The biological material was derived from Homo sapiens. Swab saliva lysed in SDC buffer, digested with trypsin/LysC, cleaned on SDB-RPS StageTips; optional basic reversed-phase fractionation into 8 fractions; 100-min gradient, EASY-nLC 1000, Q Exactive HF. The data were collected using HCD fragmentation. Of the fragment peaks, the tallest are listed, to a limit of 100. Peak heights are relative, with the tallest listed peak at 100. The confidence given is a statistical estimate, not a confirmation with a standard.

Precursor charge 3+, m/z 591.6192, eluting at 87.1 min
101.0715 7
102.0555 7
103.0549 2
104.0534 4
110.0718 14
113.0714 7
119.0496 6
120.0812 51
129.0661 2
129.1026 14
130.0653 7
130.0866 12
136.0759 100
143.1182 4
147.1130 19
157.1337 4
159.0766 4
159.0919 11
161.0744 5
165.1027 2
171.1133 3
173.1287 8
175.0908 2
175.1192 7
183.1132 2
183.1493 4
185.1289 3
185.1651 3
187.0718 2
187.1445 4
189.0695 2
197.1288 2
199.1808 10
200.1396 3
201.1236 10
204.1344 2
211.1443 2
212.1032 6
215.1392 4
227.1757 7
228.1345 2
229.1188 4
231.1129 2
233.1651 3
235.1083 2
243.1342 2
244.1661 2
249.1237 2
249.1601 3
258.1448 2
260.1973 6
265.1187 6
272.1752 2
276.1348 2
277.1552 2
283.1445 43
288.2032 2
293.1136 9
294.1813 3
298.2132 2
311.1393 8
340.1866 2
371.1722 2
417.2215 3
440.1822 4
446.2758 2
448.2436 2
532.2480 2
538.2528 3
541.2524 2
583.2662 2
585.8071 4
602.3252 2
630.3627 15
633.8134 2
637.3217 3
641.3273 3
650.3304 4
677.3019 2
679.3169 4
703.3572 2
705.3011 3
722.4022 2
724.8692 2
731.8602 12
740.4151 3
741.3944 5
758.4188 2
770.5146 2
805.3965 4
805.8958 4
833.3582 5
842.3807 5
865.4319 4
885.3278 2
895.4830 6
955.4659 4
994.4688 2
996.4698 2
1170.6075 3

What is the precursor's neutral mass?
The expression (m/z − 1.00728) × 3 evaluates to 1771.836 Da.

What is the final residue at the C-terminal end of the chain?
That is lysine (K).

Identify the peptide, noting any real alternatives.
- YFYEFQHQPSWLK, high

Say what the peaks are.
imm Q: 101.0715
imm E: 102.0555
imm H: 110.0718
imm F: 120.0812
y1-18: 129.1026
y1-17: 130.0866
imm Y: 136.0759
y1: 147.1130
imm W: 159.0919
y2: 260.1973
internal YE-28: 265.1187
internal FQ: 276.1348
a2: 283.1445
internal YE: 293.1136
b2: 311.1393
internal PSW: 371.1722
internal FYE: 440.1822
y3: 446.2758
y7^2: 448.2436
internal FQHQ: 541.2524
y9^2: 585.8071
y5: 630.3627
y10-18^2: 641.3273
y10^2: 650.3304
y11^2: 731.8602
y6-18: 740.4151
y6-17: 741.3944
y6: 758.4188
y12^2: 805.3965
y12^2 13C: 805.8958
y7: 895.4830
y9: 1170.6075

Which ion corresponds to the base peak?
The peak at m/z 136.0759 belongs to imm Y, i.e. the immonium ion of tyrosine.

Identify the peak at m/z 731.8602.
m/z 731.8602 represents y11^2, namely the last 11 residues (YEFQHQPSWLK), charge 2+.

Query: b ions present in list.
b2.